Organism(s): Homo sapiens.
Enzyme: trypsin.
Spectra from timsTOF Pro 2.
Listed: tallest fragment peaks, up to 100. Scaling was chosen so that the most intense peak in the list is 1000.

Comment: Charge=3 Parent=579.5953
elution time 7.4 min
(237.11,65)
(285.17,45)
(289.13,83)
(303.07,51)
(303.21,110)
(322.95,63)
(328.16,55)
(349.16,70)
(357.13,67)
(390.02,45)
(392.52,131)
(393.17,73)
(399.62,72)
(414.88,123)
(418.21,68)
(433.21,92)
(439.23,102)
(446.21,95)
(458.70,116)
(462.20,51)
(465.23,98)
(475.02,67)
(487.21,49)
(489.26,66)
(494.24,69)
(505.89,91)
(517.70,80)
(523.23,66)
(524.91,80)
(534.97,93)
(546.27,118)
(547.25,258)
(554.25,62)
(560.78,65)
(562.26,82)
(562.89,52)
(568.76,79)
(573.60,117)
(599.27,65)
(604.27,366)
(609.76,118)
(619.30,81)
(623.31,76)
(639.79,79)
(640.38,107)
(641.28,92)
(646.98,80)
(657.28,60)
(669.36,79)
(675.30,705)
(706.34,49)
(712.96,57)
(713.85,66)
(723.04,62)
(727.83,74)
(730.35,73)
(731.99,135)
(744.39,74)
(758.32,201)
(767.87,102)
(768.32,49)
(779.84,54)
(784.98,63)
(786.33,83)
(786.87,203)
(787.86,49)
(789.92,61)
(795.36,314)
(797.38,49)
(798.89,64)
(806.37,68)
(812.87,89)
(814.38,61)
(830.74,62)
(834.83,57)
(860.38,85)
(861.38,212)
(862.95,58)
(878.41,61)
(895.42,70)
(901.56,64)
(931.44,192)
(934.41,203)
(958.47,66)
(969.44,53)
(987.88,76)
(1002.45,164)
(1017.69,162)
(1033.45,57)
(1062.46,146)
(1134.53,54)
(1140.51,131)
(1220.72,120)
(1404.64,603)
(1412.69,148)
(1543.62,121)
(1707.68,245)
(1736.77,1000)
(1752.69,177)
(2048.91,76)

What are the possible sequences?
{"FGQGAHHAAGQAGN(deam)EAGR": 0.90}

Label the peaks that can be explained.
[(285.17, "y3-H2O"), (328.16, "int. AAGQ"), (393.17, "y8-H2O++"), (458.70, "b10-H2O++"), (523.23, "b11-NH3++"), (547.25, "y5"), (573.60, "prec-H2O+++"), (604.27, "y6"), (657.28, "y7-H2O"), (675.30, "y7"), (758.32, "y16-NH3++"), (786.33, "y8-NH3"), (795.36, "y17++"), (806.37, "b8"), (860.38, "y9"), (931.44, "y10"), (934.41, "b10"), (1002.45, "y11"), (1404.64, "y15"), (1736.77, "prec")]

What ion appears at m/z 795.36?
m/z 795.36 is labelled y17++, which refers to the last 17 residues (GQGAHHAAGQAGNEAGR), charge 2+.

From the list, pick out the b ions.
b8 and b10.

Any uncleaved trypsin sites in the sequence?
There are none.